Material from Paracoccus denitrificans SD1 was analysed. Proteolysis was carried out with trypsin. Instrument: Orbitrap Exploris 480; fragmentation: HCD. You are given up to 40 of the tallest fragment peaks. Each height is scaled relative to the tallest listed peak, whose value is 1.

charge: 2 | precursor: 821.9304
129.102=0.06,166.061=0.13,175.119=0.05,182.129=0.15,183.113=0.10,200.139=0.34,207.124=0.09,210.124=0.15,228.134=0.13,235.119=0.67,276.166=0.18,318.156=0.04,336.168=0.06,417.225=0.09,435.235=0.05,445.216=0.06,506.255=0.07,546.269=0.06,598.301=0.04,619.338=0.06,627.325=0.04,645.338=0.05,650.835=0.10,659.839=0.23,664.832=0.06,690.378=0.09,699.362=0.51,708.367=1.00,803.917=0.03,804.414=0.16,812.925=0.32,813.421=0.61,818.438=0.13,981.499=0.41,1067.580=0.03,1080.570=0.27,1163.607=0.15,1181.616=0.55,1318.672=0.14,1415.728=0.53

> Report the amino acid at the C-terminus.
R = arginine.

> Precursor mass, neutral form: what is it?
1641.846 Da; that is (m/z − 1.00728) times 2.

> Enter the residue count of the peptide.
Residue count: 14.

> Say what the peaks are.
175.119 [y1 +R], 276.166 [y2 +T], 506.255 [y4 +TE], 619.338 [y5 +L], 690.378 [y6 +A], 818.438 [y7 +Q], 981.499 [y8 +Y], 1080.570 [y9 +V], 1181.616 [y10 +T], 1318.672 [y11 +H], 659.839 [y11(2+)], 1415.728 [y12 +P], 708.367 [y12(2+)], 228.134 [b2 +QV], 1163.607 [y10-18], 650.835 [y11-18(2+)], 699.362 [y12-18(2+)], 210.124 [b2-18], 445.216 [b4-17], 546.269 [b5-17], 645.338 [b6-17], 200.139 [a2], 812.925 [precursor-18(2+)], 813.421 [precursor-17(2+)], 207.124 [int. PH-28], 235.119 [int. PH], 318.156 [int. PHT-18], 336.168 [int. PHT], 435.235 [int. VPHT], 598.301 [int. PHTVY]

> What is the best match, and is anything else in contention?
1. QVPHTVYQALTETR	0.99

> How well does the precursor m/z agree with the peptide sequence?
The theoretical value, m/z 821.9310, yields a relative error of -0.7 ppm.